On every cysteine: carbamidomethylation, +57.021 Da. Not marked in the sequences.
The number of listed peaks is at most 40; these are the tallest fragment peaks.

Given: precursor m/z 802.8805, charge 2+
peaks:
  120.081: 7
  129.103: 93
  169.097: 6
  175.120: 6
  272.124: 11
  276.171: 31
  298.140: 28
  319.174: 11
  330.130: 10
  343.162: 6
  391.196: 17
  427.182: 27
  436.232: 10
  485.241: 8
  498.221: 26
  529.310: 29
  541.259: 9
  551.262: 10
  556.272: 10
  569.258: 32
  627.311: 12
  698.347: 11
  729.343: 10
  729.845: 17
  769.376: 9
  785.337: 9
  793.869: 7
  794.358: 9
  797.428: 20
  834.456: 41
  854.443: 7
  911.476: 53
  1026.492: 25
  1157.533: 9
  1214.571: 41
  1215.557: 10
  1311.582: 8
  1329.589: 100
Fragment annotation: 175.120 (y1 +R) | 319.174 (y3 +GS) | 529.310 (y5 +PL) | 797.428 (y8 +PGN) | 854.443 (y9 +G) | 911.476 (y10 +G) | 1026.492 (y11 +D) | 1157.533 (y12 +M) | 1214.571 (y13 +G) | 1329.589 (y14 +N[Deamidated]) | 729.343 (y15²⁺ +K) | 276.171 (b2 +FK) | 391.196 (b3 +N[Deamidated]) | 1311.582 (y14-H2O) | 793.869 (precursor-H2O²⁺) | 794.358 (precursor-NH3²⁺) | 120.081 (F immonium) | 729.845 (y15²⁺+i)
Peptide call: FKN[Deamidated]GMDGGPGNPLGSR
Assignment confidence: very high, 99%
Also possible: none
Modified residues: deamidation on N3 | Theoretical neutral mass: 1603.7413 Da | Share of listed intensity explained: 52% | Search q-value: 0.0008 | Source protein: L,D-TPase catalytic domain-containing protein (BruAb1_1142, Q57D03) | Organism: Brucella abortus | Residues the ladder does not order: P9-N11, P12-L13, G14-S15

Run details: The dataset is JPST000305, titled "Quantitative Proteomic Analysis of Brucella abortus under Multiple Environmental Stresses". The sample comes from Brucella abortus. Sample conditions: strain: 104-M; material: cells. Proteolytic enzyme: trypsin. Mass spectrometer: Q Exactive.